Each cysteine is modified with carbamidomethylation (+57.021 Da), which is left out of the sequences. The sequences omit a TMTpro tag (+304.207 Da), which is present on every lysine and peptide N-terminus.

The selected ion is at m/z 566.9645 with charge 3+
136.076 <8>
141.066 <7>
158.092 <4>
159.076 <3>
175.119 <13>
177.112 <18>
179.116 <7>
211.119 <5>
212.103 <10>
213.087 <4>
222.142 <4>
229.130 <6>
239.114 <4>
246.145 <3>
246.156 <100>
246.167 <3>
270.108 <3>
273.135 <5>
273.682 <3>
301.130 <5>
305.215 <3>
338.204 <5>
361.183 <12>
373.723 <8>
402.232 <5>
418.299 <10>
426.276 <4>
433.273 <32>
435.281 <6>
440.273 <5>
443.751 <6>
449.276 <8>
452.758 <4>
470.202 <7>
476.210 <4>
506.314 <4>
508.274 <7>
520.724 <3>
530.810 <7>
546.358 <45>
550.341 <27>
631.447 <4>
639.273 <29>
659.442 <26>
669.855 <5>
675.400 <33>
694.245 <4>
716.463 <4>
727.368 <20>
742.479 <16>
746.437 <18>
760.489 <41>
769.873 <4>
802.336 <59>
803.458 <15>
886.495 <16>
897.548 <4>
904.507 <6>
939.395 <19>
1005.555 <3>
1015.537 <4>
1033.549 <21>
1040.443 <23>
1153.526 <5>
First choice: QLLTHYYDDAR
Estimated probability: 99%
Molecular formula: C70[13C]7H116N18[15N]2O23
Theoretical neutral mass: 1697.8698 Da
Matched intensity: 65%
Bonds covered: 10 of 10
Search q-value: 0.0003
Protein match: Long-chain-fatty-acid--CoA ligase 6 (Acsl6, Q91WC3)
Termini: one end was not made by the enzyme
Fragment annotation:
175.119: y1
246.156: y2
361.183: y3
476.210: y4
639.273: y5
802.336: y6
939.395: y7
470.202: y7(2+)
1040.443: y8
520.724: y8(2+)
1153.526: y9
433.273: b1
546.358: b2
659.442: b3
760.489: b4
897.548: b5
449.276: b5(2+)
530.810: b6(2+)
669.855: b8(2+)
727.368: b9(2+)
158.092: y1-17
229.130: y2-17
742.479: b4-18
440.273: b5-18(2+)
631.447: a3
211.119: int TH-28
239.114: int TH
273.135: int HY-28
301.130: int HY
136.076: immonium Y
305.215: tag ion

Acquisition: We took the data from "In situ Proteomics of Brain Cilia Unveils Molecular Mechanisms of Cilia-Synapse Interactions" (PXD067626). The origin of the sample is Mus musculus. Experimental condition: extract: streptavidin-enriched biotinylated proteins; fraction: fraction 5. Protease: trypsin. The fragmentation method was HCD.